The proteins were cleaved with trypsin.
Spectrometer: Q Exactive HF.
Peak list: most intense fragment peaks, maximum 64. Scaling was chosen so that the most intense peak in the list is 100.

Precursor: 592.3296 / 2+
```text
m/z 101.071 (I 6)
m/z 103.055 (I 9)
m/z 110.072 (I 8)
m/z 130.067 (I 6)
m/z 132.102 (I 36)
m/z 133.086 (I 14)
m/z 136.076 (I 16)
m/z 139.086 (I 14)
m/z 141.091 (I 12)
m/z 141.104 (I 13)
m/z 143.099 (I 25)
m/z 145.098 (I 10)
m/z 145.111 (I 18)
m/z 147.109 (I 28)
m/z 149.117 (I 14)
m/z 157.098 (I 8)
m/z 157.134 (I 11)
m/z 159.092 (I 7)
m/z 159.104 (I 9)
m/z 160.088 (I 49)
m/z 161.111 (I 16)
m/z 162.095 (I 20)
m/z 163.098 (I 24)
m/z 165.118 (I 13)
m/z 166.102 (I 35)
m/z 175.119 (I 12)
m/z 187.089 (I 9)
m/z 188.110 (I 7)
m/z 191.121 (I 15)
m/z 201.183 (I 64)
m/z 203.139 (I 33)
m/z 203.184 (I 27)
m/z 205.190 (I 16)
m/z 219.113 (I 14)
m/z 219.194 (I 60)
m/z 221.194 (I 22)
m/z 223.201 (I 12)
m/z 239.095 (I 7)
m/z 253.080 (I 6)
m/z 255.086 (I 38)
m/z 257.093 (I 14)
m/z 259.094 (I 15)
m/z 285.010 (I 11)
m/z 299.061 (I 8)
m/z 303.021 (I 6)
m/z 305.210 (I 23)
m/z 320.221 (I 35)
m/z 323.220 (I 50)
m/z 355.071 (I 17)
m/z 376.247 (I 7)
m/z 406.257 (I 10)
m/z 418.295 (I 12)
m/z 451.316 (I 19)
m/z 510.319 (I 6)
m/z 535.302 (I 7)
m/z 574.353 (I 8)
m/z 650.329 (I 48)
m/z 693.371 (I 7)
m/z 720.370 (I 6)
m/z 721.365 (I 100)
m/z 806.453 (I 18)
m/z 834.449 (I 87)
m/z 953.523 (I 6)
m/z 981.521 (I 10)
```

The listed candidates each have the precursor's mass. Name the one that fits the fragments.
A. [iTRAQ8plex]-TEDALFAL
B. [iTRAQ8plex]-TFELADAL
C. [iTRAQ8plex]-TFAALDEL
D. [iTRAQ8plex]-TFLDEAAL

A, which is [iTRAQ8plex]-TEDALFAL. Matched b and y ion counts: 8 for A, 4 for B, 2 for C and 4 for D.

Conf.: 99%
Peak identities:
mz,ion
132.102,y(1)
203.139,y(2)
406.257,b(1)
535.302,b(2)
650.329,b(3)
721.365,b(4)
834.449,b(5)
981.521,b(6)
693.371,a(4)
806.453,a(5)
953.523,a(6)
305.210,cleaved tag